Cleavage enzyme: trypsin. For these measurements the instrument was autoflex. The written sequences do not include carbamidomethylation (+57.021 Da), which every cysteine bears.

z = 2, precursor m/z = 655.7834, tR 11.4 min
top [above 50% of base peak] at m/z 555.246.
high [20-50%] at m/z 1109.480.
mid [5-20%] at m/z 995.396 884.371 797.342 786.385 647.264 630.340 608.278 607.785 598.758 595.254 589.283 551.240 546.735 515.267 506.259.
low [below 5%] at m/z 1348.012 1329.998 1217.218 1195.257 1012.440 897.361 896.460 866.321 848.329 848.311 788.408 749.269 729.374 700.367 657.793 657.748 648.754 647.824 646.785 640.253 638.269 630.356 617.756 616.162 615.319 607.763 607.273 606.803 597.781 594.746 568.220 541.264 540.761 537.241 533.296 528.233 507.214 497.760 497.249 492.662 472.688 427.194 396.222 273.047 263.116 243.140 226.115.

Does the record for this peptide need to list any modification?
Yes; phosphorylation on S6.

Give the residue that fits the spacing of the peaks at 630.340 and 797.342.
The step is 167.002; serine (S) with phosphorylation has residue mass 166.998 and matches it.

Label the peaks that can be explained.
533.296,y5+
630.340,y6+ +P
797.342,y7+ +S(+79.97)
884.371,y8+ +S
1012.440,y9+ +Q
1109.480,y10+ +P
555.246,y10++
598.758,y11++ +S
427.194,b4+
786.385,y8-H3PO4+
995.396,y9-NH3+
506.259,y10-H3PO4++
546.735,y10-NH3++
606.803,p-H3PO4++
646.785,p-H2O++
647.264,p-NH3++

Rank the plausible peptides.
NSPQSS(+79.97)PTSTPK (98%)

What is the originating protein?
Influenza virus NS1A-binding protein (IVNS1ABP, Q9Y6Y0), residues 321 to 332.

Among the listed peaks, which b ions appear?
b4.